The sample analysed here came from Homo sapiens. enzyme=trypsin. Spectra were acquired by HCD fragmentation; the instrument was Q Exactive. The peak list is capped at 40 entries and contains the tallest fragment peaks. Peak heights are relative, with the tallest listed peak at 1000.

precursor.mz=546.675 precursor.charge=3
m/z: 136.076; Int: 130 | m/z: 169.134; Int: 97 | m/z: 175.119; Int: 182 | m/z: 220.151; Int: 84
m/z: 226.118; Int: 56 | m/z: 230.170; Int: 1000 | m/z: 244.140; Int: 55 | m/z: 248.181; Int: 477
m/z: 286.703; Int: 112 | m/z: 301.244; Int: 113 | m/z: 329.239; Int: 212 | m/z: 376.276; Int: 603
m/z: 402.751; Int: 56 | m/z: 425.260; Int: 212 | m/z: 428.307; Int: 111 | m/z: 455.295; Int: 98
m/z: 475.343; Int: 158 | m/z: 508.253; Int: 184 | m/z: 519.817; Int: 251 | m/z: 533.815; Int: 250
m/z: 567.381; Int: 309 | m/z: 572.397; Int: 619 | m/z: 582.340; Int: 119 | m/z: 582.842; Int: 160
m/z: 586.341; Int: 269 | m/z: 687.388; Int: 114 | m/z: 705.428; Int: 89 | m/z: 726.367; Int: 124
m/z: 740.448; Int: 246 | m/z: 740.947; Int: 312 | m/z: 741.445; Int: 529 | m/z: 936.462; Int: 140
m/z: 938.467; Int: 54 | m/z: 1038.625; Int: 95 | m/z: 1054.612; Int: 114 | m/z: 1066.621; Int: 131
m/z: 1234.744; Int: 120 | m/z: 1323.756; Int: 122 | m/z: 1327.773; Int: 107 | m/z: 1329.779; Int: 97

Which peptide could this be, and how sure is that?
(tmt)-VVRPQGAEPVK(tmt) (prob. 99%)

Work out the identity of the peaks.
intact tag 230.170
y3 572.397
y1 376.276
b3-NH3 567.381
b8(2+) 533.815
b1 329.239
b6-NH3(2+) 425.260
b9(2+) M+1 582.842
y2 475.343
b8 1066.621
b9(2+) 582.340
y8 1054.612
a1 301.244
y3(2+) 286.703
b2 428.307
a8 1038.625

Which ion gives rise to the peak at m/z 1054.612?
The identity of the m/z 1054.612 peak is y8: the last 8 residues (PQGAEPVK), charge 1+.